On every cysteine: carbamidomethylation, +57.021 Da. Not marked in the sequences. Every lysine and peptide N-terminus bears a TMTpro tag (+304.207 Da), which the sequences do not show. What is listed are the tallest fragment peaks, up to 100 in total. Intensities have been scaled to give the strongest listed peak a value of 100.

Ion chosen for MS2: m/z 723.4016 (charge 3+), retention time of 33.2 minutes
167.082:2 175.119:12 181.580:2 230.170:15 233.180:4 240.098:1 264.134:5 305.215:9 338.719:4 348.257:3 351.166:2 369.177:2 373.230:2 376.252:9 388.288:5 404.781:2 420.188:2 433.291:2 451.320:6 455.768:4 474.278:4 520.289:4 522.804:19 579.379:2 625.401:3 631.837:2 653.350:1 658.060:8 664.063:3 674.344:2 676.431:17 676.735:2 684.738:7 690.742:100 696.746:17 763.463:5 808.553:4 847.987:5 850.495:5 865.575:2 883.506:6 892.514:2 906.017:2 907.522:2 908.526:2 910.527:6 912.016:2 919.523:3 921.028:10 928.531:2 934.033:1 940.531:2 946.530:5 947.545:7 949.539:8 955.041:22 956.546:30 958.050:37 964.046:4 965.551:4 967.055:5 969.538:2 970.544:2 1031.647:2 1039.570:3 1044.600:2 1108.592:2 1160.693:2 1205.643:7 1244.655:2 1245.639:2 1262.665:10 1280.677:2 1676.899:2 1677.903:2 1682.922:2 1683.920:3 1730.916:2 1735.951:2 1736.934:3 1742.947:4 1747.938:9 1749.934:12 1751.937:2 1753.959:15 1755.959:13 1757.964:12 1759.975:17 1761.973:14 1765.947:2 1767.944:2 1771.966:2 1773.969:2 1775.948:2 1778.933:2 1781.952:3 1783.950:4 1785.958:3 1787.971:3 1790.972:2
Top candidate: AKGPS[Phospho]ESSKER
Confidence in the match: confident, 99%
Runners-up: n/a
Modifications: phosphorylation on S5; Elemental formula: C71[13C]21H158N19[15N]6O31P; Share of listed intensity explained: 30%; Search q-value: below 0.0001; Stretches of unproven order: P4-S5, S7-E10
Matched peaks: precursor-H3PO4^3 at 690.742, y(1) at 175.119, y(9)-H3PO4 at 1262.665, whole tag at 305.215, b(1) at 376.252, y(8)-H3PO4 at 1205.643, y(5) at 910.527, y(10)-H3PO4^2 at 847.987, b(2) at 808.553, y(5)^2 at 455.768, y(6)^2 at 520.289, a(1) at 348.257, y(6) at 1039.570, b(3)^2 at 433.291, y(5)-H2O at 892.514, b(6)-H3PO4 at 1160.693, b(5)-H3PO4 at 1031.647, y(9)-H3PO4^2 at 631.837, y(7)-H3PO4 at 1108.592, b(3) at 865.575, b(2)^2 at 404.781

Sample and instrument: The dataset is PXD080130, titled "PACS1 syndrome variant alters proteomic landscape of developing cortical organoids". Sample origin: Homo sapiens. Peptides were produced with trypsin as the protease. Recorded with HCD fragmentation (instrument: Orbitrap Fusion Lumos).